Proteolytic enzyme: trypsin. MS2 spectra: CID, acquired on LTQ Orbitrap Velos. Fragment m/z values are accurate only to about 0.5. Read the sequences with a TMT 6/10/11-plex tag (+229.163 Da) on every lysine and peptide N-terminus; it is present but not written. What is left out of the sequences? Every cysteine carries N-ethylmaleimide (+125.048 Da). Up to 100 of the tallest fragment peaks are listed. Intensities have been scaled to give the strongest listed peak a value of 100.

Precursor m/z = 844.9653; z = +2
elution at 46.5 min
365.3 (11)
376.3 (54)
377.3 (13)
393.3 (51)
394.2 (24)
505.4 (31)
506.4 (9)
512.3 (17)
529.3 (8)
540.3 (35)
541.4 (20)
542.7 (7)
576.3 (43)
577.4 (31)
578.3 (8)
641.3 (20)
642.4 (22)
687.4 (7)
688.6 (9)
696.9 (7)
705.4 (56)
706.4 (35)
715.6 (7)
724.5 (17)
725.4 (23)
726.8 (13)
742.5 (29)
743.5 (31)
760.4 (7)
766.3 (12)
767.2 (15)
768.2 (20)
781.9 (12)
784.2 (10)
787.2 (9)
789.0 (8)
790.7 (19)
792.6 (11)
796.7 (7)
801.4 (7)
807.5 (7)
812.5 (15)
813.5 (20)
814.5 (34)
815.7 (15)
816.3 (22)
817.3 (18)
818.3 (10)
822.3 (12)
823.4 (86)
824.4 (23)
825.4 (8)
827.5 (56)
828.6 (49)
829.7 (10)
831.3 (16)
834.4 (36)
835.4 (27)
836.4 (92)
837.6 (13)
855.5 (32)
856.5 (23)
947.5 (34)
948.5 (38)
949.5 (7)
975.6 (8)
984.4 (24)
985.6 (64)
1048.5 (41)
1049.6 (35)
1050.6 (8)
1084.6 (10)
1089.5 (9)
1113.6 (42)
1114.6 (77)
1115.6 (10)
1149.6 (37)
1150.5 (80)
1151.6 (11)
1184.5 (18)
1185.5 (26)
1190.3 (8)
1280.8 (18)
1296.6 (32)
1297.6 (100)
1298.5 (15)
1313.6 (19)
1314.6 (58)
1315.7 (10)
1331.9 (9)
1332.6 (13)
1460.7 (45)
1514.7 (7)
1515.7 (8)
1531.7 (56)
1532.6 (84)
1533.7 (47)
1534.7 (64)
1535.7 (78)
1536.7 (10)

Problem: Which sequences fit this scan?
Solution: {"YFTTLEEAEK": "99%"}

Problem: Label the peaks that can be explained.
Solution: y1 = 376.3, y2 = 505.4, y3 = 576.3, y4 = 705.4, y5 = 834.4, y6 = 947.5, y7 = 1048.5, y8 = 1149.6, y9 = 1296.6, b1 = 393.3, b2 = 540.3, b3 = 641.3, b4 = 742.5, b5 = 855.5, b6 = 984.4, b7 = 1113.6, b8 = 1184.5, b9 = 1313.6, y4-H2O = 687.4, a1 = 365.3, a2 = 512.3, y1 13C = 377.3, y2 13C = 506.4

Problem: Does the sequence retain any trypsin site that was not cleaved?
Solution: Zero.